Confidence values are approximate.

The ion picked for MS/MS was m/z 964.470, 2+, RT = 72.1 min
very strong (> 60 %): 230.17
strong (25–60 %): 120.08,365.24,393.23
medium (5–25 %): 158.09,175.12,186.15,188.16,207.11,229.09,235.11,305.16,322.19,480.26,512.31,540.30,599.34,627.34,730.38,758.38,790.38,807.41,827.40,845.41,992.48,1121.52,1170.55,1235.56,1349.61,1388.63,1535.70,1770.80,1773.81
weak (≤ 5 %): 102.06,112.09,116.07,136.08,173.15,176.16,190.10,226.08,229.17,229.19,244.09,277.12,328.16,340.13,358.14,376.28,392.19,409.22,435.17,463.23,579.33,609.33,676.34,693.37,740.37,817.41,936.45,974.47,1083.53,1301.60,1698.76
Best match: [TMT6plex]-YFSMSFENNVASFR
ID confidence: very high, 99%
Molecular formula: C85[13C]4H127N20[15N]O25S
Bonds covered: 13 of 13
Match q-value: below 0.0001
Protein: Titin (Ttn, A2ASS6)
Protein's organism: Mus musculus
Neutral mass: 1926.925 Da
Order taken from the database: none
Peak labels: 230.17: tag ion, 393.23: b(1), 120.08: immonium F, 365.24: a(1), 175.12: y(1), 845.41: b(5), 627.34: b(3), 540.30: b(2), 758.38: b(4), 807.41: y(7), 207.11: int(FS-CO), 1121.52: b(7), 827.40: b(5)-H2O, 512.31: a(2), 158.09: y(1)-NH3, 235.11: int(FS), 1170.55: y(10), 1388.63: y(12), 1535.70: y(13), 992.48: b(6), 305.16: y(2)-NH3, 480.26: y(4), 1235.56: b(8), 1349.61: b(9), 229.09: int(NN), 790.38: y(7)-NH3, 730.38: a(4), 599.34: a(3), 322.19: y(2), 409.22: y(3), 676.34: y(6)-NH3, 579.33: y(5), 1301.60: y(11), 974.47: b(6)-H2O, 277.12: int(FE), 693.37: y(6), 328.16: int(NNV), 936.45: y(8), 609.33: b(3)-H2O, 1083.53: y(9), 817.41: a(5), 112.09: immonium R-NH3, 392.19: y(3)-NH3, 463.23: y(4)-NH3, 740.37: b(4)-H2O, 358.14: int(ENN), 136.08: immonium Y, 244.09: int(EN), 226.08: int(EN-H2O), 102.06: immonium E, 340.13: int(ENN-H2O)

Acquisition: organism=Mus musculus. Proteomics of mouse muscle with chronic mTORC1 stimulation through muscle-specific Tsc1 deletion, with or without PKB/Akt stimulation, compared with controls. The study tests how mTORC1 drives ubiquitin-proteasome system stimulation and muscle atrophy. Sample details: material: skeletal muscle. The digest was prepared with trypsin. Instrument: Q Exactive HF.